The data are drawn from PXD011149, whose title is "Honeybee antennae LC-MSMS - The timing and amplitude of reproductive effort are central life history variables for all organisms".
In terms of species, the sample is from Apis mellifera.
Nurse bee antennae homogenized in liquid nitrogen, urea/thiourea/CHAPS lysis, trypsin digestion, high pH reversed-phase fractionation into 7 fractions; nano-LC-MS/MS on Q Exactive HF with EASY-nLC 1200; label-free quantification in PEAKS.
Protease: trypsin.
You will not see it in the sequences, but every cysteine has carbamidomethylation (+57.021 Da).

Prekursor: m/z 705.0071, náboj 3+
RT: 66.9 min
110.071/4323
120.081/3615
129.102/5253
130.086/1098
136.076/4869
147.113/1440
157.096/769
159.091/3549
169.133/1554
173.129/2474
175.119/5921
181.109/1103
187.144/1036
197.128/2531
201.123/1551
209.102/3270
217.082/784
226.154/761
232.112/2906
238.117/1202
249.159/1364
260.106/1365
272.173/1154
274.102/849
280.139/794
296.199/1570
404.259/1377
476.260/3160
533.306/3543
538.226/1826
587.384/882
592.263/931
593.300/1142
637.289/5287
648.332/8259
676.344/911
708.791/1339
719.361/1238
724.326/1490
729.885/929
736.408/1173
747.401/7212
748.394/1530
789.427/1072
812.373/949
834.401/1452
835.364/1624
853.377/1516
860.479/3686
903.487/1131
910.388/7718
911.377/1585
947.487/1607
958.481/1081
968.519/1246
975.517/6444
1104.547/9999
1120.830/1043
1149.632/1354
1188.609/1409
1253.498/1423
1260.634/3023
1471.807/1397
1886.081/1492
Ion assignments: 175.119 y1 +R, 404.259 y3 +TK, 533.306 y4 +E, 648.332 y5 +D, 747.401 y6 +V, 860.479 y7 +L, 975.517 y8 +D, 1104.547 y9 +E, 1260.634 y11 +GV, 209.102 b2 +HA, 280.139 b3 +A, 538.226 b5 +EE, 637.289 b6 +V, 724.326 b7 +S, 853.377 b8 +E, 910.388 b9 +G, 958.481 y8-NH3, 593.300 y10-H2O++, 835.364 b8-H2O, 181.109 a2, 129.102 internal GV-CO, 157.096 internal GV, 217.082 internal SE, 274.102 internal SEG, 110.071 imm H
Rank 1: HAAEEVSEGVEDLVDETKR (prob. 0.99)
Mods: none; Elemental formula: C87H141N25O36; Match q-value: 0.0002; Source protein: Microtubule-associated protein futsch isoform X1 (LOC409051, A0A7M7L2Y3); Location: 3663-3681; Order taken from the database: H1-A2, T17-K18